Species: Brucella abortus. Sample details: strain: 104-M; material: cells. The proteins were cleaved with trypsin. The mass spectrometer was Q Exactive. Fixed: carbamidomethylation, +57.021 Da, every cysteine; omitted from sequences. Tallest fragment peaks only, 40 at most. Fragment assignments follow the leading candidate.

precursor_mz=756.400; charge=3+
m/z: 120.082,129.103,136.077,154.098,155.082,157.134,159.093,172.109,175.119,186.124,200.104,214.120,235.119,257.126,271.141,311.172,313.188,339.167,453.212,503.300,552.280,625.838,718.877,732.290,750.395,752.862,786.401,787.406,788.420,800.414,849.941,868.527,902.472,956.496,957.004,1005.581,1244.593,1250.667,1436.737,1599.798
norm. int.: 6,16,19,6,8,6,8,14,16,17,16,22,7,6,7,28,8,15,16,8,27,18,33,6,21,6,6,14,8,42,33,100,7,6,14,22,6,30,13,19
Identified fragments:
- 175.119: y1
- 868.527: y8
- 1005.581: y9
- 503.300: y9++
- 1250.667: y12
- 625.838: y12++
- 1436.737: y13
- 718.877: y13++
- 1599.798: y14
- 800.414: y14++
- 849.941: y15++
- 956.496: y17++
- 200.104: b2
- 257.126: b3
- 339.167: b4-NH3
- 453.212: b5-NH3
- 552.280: b6-NH3
- 1244.593: b12-H2O
- 172.109: a2
- 750.395: prec-H2O+++
- 186.124: internal VN-CO
- 214.120: internal VN
- 235.119: internal HP
- 271.141: internal GVN
- 313.188: internal VNV
- 136.077: Y immonium
- 159.093: W immonium
- 957.004: y17++ M+1
Best match: QAGVNVVYWGGMHPEAGLLIR, very strong
Calculated mass: 2266.1681 Da | Bonds covered: 10 of 20 | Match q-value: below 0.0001 | Protein: Leu/Ile/Val-binding protein homolog 1 (BruAb1_1767, Q57B99) | Measured neutral mass: 2266.178 Da | Residues whose order the peaks leave open: Q1-A2, N5-V6, G10-M12, P14-I20